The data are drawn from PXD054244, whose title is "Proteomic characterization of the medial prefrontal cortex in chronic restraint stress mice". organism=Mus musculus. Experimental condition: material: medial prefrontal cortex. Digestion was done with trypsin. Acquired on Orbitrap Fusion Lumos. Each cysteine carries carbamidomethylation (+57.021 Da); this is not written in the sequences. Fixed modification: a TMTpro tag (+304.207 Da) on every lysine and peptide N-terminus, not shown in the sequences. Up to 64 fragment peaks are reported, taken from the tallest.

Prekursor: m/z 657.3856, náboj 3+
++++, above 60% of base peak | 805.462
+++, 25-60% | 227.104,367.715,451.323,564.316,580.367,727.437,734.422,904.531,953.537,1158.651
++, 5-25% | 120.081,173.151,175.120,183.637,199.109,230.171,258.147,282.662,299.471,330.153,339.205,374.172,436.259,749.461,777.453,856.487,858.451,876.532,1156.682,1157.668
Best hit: MQLGAVLPEFEK
Assignment confidence: very strong
Mods: only the fixed ones; Chemical formula: C78[13C]14H150N16[15N]4O24S; Calculated mass: 1969.1204 Da; Mass error: +7.4 ppm; Matched intensity: 67%; Protein: Solute carrier family 25 member 16 (Slc25a16, Q8C0K5); Residues: 268-279; Order not fixed by the main ion series: L3-G4
Marked peaks:
ion	m/z
y(1)+	451.323
y(2)+	580.367
y(3)+	727.437
y(4)+	856.487
y(5)+	953.537
b(1)+	436.259
b(2)+	564.316
b(4)+	734.422
b(5)+	805.462
b(6)+	904.531
a(6)+	876.532
int(PE-CO)	199.109
int(PE)	227.104
int(PEF)	374.172
immonium F	120.081